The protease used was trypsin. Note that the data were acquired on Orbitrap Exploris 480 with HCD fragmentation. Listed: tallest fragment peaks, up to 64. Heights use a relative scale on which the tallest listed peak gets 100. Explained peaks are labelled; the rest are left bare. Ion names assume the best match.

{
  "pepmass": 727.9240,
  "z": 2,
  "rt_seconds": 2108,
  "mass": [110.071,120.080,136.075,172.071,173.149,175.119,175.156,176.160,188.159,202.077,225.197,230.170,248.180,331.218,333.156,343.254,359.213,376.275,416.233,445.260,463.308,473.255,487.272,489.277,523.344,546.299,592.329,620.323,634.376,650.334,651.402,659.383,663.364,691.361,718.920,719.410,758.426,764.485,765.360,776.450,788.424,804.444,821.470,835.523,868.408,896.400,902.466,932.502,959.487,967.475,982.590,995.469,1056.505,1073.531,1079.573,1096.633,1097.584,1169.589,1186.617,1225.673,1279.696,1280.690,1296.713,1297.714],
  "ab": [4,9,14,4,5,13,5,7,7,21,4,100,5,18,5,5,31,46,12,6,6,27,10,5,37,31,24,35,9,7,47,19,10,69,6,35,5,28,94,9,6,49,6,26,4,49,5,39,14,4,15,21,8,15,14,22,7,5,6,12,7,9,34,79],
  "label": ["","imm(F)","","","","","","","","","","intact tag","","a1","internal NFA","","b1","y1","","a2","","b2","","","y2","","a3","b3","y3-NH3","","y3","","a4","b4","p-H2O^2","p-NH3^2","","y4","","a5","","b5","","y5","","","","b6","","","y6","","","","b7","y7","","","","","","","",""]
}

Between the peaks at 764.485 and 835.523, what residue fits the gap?
Observed difference: 71.038. Matching residue: alanine (A). Residue mass: 71.037.

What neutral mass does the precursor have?
Take the m/z, subtract 1.00728, multiply what remains by 2, and you get 1453.833 Da.

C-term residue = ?
K (lysine).

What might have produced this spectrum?
#1 (tmt)-ENFAIQFK(tmt) - 0.99